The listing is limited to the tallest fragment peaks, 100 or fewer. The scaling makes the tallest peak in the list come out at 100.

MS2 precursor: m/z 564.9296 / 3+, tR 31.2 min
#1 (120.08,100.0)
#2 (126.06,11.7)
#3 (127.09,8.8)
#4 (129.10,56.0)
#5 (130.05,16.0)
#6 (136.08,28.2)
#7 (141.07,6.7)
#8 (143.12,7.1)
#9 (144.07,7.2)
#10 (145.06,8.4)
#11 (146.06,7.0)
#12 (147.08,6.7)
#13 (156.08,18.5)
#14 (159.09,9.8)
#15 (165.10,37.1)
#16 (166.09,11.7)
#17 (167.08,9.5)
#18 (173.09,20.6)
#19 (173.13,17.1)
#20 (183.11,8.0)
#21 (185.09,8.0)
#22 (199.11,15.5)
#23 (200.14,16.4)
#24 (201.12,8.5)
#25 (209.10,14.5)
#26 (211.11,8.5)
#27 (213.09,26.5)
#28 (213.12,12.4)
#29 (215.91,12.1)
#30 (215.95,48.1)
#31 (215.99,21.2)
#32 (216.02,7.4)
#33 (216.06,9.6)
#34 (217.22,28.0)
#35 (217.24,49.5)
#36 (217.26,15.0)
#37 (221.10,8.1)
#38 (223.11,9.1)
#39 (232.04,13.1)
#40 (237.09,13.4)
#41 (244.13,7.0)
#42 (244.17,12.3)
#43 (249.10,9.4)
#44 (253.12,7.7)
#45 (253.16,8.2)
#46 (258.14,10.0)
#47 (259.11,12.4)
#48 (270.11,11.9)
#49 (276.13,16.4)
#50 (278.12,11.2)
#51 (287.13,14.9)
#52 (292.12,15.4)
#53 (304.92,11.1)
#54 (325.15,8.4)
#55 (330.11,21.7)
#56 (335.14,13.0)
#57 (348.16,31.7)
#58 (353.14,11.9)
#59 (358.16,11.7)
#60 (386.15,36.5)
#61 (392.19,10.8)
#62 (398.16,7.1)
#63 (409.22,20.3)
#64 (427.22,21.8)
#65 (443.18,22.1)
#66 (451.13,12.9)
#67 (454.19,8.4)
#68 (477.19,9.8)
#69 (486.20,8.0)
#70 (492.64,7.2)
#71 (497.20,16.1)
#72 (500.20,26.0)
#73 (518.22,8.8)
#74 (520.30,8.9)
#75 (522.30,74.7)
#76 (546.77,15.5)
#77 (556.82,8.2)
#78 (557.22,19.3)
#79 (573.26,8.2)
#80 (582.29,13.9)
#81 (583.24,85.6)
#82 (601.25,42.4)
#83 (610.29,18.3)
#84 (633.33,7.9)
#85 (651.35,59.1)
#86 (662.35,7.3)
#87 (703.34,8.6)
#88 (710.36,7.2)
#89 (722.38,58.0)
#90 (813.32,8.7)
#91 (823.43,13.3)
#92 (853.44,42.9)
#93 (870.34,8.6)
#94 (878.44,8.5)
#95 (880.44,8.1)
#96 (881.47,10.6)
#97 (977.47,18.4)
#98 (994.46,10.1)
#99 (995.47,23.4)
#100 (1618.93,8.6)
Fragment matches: y1 +F at 166.09 | y2 +S at 253.12 | y3 +R at 409.22 | y4 +I at 522.30 | y5 +E at 651.35 | y6 +A at 722.38 | y7 +T at 823.43 | y8 +G at 880.44 | y9 +D at 995.47 | y10^2+ +P at 546.77 | b2 +[Gln->pyro-Glu]-QH at 249.10 | b3 +H at 386.15 | b4 +G at 443.18 | b5 +G at 500.20 | b6 +T at 601.25 | b8 +PD at 813.32 | b9 +G at 870.34 | b10^2+ +T at 486.20 | y3-17 at 392.19 | y5-18 at 633.33 | y9-18 at 977.47 | b4-18^2+ at 213.09 | b6-18 at 583.24 | b6-18^2+ at 292.12 | b8-18^2+ at 398.16 | b10-18^2+ at 477.19 | a2 at 221.10 | a3 at 358.16 | a6 at 573.26 | TA internal at 173.09 | TP internal at 199.11 | PDG internal at 270.11 | immonium F at 120.08
Peptide candidates:
#1 [Gln->pyro-Glu]-QHHGGTPDGTAEIRSF (secure, 99%)
Modified residues: cyclisation to pyroglutamate on the N-terminus; Molecular formula: C72H105N23O25; Monoisotopic mass: 1691.7652 Da; Precursor error: +1.0 ppm; Bond coverage: 14 of 15; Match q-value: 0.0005; Observed mass: 1691.767 Da

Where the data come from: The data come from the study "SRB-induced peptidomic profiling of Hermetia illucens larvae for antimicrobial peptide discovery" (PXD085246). Species sampled: Hermetia illucens. Which protease was used? None; the peptides were measured undigested. Measured on Q Exactive HF-X (HCD).